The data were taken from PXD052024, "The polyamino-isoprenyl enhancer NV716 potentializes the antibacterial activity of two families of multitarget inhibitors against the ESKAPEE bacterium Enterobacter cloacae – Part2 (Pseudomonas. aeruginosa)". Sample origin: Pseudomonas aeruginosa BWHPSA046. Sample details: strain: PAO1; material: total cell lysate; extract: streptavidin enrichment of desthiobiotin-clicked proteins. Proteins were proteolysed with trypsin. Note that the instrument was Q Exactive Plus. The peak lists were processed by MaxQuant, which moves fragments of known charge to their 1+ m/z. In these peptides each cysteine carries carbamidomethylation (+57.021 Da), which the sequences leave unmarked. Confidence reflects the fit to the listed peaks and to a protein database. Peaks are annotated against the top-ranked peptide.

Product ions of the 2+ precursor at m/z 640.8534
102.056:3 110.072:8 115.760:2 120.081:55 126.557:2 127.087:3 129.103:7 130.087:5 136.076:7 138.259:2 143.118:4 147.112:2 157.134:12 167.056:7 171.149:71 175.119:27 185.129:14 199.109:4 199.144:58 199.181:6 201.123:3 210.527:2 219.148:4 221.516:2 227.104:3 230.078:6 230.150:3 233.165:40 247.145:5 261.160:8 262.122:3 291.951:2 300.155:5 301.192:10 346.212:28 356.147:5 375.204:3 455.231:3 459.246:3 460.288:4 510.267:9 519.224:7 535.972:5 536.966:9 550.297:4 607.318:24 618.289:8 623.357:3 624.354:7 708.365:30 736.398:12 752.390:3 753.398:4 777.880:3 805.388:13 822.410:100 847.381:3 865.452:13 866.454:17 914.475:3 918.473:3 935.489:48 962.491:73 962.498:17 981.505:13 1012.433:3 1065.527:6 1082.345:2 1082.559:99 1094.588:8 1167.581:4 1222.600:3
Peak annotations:
Imm-F 120.081
a2 171.149
y1 175.119
b2 199.144
internal VF-CO 219.148
internal FI-CO 233.165
internal VF 247.145
internal FI 261.160
b3 346.212
internal FIN 375.204
y8-H2O 2+ 459.246
y4 550.297
y5 607.318
y6 708.365
y7-NH3 805.388
y7 822.410
y8-NH3 918.473
y8 935.489
y9-NH3 1065.527
y9 1082.559
Putative peptide: VVFINTGFLDR (99%)
Calculated mass: 1279.6925 Da | Precursor mass error: -0.2 ppm | Bonds covered: 7 of 10 | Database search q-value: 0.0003 | From protein: Malate synthase G (glcB, Q9I636) | Taxon: Pseudomonas aeruginosa | Order not fixed by the main ion series: F8-D10